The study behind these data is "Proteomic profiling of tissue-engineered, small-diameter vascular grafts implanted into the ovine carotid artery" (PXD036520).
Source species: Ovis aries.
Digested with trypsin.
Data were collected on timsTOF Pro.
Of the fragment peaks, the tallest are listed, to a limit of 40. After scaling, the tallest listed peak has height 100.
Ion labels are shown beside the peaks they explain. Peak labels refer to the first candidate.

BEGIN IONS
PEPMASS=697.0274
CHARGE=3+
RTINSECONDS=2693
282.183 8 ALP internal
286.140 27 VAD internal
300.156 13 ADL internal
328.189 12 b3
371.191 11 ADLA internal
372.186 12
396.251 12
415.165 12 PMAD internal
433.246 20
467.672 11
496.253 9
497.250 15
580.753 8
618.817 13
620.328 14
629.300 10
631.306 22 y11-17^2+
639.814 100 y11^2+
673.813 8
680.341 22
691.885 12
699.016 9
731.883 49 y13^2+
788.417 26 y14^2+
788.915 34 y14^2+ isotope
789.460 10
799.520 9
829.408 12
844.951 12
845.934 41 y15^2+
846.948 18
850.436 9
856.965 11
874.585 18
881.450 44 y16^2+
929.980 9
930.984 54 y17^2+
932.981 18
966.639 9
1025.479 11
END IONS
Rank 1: EVVADLALPMADGREFSLR
Est. probability: 90%
Not ruled out: none close
Mods: none | Precursor mass error: -3.3 ppm | Order not fixed by the main ion series: E1-V2, A7-L8, P9-R19